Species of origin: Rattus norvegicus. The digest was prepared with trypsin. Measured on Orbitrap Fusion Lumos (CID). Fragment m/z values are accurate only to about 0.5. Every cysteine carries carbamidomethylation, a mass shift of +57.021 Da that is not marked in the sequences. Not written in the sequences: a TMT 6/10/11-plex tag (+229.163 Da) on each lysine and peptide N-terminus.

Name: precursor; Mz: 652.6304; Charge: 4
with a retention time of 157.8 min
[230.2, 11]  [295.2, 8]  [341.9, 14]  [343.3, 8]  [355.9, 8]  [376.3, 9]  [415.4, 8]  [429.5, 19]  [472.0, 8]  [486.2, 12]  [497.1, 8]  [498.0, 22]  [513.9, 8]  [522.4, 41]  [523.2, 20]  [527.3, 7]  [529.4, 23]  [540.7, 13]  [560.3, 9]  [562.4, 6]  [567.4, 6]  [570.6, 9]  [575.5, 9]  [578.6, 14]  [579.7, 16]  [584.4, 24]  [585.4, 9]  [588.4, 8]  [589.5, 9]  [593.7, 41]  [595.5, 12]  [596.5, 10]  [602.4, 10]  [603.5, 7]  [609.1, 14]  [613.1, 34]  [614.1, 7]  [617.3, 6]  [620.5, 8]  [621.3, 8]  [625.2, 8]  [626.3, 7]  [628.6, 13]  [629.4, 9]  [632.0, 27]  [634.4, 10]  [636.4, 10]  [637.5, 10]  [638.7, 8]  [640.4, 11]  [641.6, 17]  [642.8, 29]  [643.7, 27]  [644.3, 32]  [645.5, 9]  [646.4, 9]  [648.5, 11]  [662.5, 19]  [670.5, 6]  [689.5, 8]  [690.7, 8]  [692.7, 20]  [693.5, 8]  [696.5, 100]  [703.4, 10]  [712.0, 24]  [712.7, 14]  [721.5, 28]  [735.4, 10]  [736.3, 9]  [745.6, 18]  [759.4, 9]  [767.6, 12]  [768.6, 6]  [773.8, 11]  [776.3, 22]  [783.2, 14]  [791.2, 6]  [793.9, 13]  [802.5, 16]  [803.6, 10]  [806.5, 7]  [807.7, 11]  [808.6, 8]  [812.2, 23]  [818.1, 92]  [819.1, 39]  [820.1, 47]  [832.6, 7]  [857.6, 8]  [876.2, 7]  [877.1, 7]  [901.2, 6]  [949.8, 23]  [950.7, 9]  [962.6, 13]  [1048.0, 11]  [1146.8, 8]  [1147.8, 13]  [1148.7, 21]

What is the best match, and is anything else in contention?
RQPVFISQVVTEKDFLSR (confidence 99%)

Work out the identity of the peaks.
355.9 b4^2 | 429.5 b5^2 | 522.4 y4 | 529.4 b7^2 | 562.4 y7^2 | 593.7 b8^2 | 613.1 y8^2 | 637.5 y5 | 642.8 b9^2 | 648.5 parent-18^4 | 662.5 y9^2 | 692.7 b10^2 | 696.5 b14^3 | 712.0 y10^2 | 776.3 y11^2 | 807.7 b12^2 | 857.6 b5 | 876.2 y13^2 | 949.8 y14^2